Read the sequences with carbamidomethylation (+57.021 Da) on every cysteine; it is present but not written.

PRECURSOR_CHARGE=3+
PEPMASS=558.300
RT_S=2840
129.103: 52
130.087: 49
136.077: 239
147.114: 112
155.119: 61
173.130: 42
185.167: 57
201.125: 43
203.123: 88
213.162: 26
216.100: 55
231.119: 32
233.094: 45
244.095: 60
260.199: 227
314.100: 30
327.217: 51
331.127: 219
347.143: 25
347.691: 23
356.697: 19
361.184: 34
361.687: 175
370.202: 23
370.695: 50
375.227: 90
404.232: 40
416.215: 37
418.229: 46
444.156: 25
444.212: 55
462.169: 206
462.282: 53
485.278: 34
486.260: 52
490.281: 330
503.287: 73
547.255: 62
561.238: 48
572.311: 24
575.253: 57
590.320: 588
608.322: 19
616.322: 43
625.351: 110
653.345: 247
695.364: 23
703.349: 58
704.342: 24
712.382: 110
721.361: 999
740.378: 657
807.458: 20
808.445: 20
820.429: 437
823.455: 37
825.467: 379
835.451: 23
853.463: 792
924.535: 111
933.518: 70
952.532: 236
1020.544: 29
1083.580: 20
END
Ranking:
1. RGLYYSLVMSQDIK	very strong
Monoisotopic mass: 1671.8654 Da
Matched intensity: 91%
Observed mass: 1671.878 Da
What each peak is: 721.36 -> y6; 853.46 -> b7; 740.38 -> b6; 590.32 -> y5; 820.43 -> y7; 825.47 -> a7; 490.28 -> b4; 653.35 -> b5; 136.08 -> imm. Y; 952.53 -> b8; 260.20 -> y2; 331.13 -> internal SQD; 462.17 -> internal MSQD; 361.69 -> b6-H2O²⁺; 147.11 -> y1; 924.54 -> a8; 625.35 -> a5; 712.38 -> a6; 375.23 -> y3; 203.12 -> internal VM-CO; 503.29 -> y4; 933.52 -> y8; 244.10 -> internal QD; 703.35 -> y6-H2O; 185.17 -> internal LV-CO; 216.10 -> internal SQ; 444.21 -> internal SQDI; 129.10 -> y1-H2O; 486.26 -> y4-NH3; 327.22 -> b3; 370.70 -> b6²⁺; 130.09 -> y1-NH3; 418.23 -> b7-H2O²⁺; 201.13 -> internal SL; 173.13 -> internal SL-CO; 361.18 -> y6²⁺; 485.28 -> y4-H2O; 231.12 -> internal VM; 1020.54 -> y9; 213.16 -> internal LV; 347.14 -> internal MSQ; 572.31 -> y5-H2O; 835.45 -> b7-H2O; 1083.58 -> b9

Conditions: Sampled organism(s): Homo sapiens. Digestion of the proteins employed trypsin. Fragmentation = HCD.